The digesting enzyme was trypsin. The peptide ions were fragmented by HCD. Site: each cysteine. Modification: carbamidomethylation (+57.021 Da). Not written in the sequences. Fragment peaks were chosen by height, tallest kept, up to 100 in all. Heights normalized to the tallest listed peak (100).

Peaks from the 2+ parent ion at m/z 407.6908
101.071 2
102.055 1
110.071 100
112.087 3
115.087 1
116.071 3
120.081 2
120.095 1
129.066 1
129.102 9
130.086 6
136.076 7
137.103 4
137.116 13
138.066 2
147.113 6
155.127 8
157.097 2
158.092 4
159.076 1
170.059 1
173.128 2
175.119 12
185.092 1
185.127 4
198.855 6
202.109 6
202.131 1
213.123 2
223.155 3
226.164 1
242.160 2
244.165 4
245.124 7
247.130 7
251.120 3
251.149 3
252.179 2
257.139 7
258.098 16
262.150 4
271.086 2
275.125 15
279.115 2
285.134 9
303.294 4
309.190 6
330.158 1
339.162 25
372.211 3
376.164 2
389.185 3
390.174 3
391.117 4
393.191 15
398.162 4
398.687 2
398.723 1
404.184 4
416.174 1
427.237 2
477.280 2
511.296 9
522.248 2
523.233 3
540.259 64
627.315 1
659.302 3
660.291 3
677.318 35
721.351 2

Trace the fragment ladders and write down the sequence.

Since the precursor at m/z 407.6908 has charge 2+, its neutral mass is 813.367 Da.

y series, reading in from the C-terminus, initial value water plus a proton (19.018):
y1 175.119: +156.101 = R
y2 262.150: +87.031 = S
y3 393.191: +131.041 = M
y4 540.259: +147.068 = F
y5 677.318: +137.059 = H
Mass difference, last y ion to MH+: 137.06 = H

Peptide: HHFMSR | calculated mass: 813.370 Da.

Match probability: 0.99
Ions assigned: imm(H) at 110.071, imm(R-NH3) at 112.087, imm(F) at 120.081, y1-NH3 at 158.092, y1 at 175.119, y2-NH3 at 245.124, a2 at 247.130, FM-CO internal at 251.120, HF-CO internal at 257.139, y2 at 262.150, b2 at 275.125, FM internal at 279.115, HF internal at 285.134, y5-H2O²⁺ at 330.158, y5²⁺ at 339.162, y3-NH3 at 376.164, y3 at 393.191, precursor-H2O²⁺ at 398.687, b3-H2O at 404.184, HFM internal at 416.174, y4-H2O at 522.248, y4-NH3 at 523.233, y4 at 540.259, y5-H2O at 659.302, y5-NH3 at 660.291, y5 at 677.318